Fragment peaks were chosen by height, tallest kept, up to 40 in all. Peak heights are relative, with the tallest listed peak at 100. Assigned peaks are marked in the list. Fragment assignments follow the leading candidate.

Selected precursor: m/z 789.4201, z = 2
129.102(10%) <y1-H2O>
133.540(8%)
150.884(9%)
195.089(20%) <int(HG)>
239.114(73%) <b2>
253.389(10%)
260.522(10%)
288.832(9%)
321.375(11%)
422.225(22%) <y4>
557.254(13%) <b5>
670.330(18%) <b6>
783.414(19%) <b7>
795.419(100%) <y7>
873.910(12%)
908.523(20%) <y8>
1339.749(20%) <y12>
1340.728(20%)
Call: THGNFILPYISSTK
Chance of being right: 90%
PTMs: none
Calculated monoisotopic mass: 1576.8249 Da
Precursor error: +0.4 ppm
Explained intensity: 78%
Cleavages seen: 5 of 13
Organism: Trichoplusia ni
Precursor neutral mass: 1576.826 Da

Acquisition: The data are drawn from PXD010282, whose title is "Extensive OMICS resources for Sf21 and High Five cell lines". Species listed for the study: Spodoptera frugiperda and Trichoplusia ni. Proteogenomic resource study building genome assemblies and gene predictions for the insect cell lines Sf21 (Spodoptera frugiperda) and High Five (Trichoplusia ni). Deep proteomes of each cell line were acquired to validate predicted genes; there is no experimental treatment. The sample: strain: High Five; material: cells; extract: tryptic peptides, high pH reversed-phase prefractionated; method: MaxQuant Andromeda peak list, HCD FTMS. Digestion: trypsin. Note that fragments of known charge are reported as if singly charged.